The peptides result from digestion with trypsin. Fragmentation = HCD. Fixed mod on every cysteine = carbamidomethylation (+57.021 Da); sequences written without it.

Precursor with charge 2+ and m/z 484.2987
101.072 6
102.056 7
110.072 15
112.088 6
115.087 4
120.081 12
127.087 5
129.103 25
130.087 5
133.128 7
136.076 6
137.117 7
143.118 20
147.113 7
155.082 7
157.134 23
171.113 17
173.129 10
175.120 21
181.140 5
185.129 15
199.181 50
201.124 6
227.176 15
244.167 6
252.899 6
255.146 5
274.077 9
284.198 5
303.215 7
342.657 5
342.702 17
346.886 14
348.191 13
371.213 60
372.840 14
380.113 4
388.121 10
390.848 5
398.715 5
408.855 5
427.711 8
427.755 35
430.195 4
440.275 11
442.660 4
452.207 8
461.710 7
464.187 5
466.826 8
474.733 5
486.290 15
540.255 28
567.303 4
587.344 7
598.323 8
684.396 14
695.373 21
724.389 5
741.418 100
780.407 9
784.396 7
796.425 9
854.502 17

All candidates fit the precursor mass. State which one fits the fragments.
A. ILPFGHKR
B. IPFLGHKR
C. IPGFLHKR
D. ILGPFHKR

The answer is ILGPFHKR, option D. Matching b and y ions: 8 for A, 5 for B, 5 for C and 12 for D.

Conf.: 99%
Marked peaks:
* 741.418 = y6
* 371.213 = y6^2
* 199.181 = a2
* 427.755 = y7^2
* 175.120 = y1
* 143.118 = internal-LG-28
* 171.113 = internal-LG
* 854.502 = y7
* 342.702 = y5^2
* 227.176 = b2
* 110.072 = immonium H
* 684.396 = y5
* 120.081 = immonium F
* 440.275 = y3
* 587.344 = y4
* 303.215 = y2
* 155.082 = internal-GP
* 112.088 = immonium R-17
* 724.389 = y6-17
* 284.198 = b3
* 127.087 = internal-GP-28